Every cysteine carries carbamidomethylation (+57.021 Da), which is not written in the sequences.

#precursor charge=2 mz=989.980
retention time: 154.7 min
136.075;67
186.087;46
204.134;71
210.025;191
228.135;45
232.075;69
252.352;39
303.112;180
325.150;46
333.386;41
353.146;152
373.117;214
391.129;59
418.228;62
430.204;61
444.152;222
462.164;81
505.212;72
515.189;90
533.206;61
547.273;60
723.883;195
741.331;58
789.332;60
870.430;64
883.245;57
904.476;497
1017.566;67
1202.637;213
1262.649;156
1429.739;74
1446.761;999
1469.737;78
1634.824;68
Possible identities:
#1 ETCAAPFGQLPFLEVDGK (prob. 99%)
Elemental formula: C89H135N21O28S; Theoretical neutral mass: 1977.9506 Da; Bond coverage: 9 of 17; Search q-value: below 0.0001; Protein's organism: Caenorhabditis elegans; Measured neutral mass: 1977.945 Da; Residues whose order the peaks leave open: E1-C3, P6-F7, G8-Q9, P11-L13, V15-D16, G17-K18
Peak assignments:
186.087 int(GQ)
204.134 y2
232.075 int(CA)
303.112 int(CAA)
373.117 b3-H2O
391.129 b3
418.228 y4
444.152 b4-H2O
462.164 b4
515.189 b5-H2O
533.206 b5
547.273 y5
723.883 y13²⁺
904.476 y8
1017.566 y9
1202.637 y11
1429.739 y13-NH3
1446.761 y13

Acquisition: Sample from Caenorhabditis elegans. Sample details: material: whole worms; extract: tryptic digest of worm lysate. Proteolysis was carried out with trypsin. Spectra from Q Exactive.